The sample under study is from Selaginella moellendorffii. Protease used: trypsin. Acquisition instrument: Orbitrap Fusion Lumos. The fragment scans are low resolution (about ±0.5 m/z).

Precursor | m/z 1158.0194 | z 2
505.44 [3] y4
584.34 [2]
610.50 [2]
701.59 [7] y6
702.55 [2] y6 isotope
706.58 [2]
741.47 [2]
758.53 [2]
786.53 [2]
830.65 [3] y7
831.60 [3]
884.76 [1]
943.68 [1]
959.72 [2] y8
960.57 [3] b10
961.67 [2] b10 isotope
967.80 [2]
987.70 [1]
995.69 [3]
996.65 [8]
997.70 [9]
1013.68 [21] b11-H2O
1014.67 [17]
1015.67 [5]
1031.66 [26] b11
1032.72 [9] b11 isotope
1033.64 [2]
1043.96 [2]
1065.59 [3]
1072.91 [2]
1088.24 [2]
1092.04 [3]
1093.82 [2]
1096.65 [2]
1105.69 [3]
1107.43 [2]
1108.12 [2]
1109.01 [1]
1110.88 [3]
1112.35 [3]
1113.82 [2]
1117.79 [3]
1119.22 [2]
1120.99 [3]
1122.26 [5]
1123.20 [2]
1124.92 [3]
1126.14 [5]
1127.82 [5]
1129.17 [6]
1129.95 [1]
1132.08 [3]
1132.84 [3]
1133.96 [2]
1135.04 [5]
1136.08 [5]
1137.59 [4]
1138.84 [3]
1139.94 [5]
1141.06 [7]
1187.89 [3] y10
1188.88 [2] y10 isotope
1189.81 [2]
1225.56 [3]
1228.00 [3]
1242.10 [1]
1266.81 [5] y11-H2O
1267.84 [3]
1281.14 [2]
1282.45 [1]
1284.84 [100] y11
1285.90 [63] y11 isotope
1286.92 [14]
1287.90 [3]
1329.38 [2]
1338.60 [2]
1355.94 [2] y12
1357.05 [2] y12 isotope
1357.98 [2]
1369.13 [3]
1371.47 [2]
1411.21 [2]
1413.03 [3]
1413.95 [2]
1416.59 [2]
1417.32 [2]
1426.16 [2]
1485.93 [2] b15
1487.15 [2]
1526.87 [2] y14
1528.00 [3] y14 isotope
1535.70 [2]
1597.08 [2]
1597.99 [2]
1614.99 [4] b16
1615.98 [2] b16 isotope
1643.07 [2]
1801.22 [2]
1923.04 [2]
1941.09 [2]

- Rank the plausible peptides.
  VESAEGTDNGAPPMEEPVETQK - 99%

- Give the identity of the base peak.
  m/z 1284.84, ion y11, the last 11 residues (PPMEEPVETQK), charge 1+.

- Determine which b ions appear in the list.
  b10, b11, b15 and b16.

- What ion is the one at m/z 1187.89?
  The ion y10 accounts for m/z 1187.89: the last 10 residues (PMEEPVETQK), charge 1+.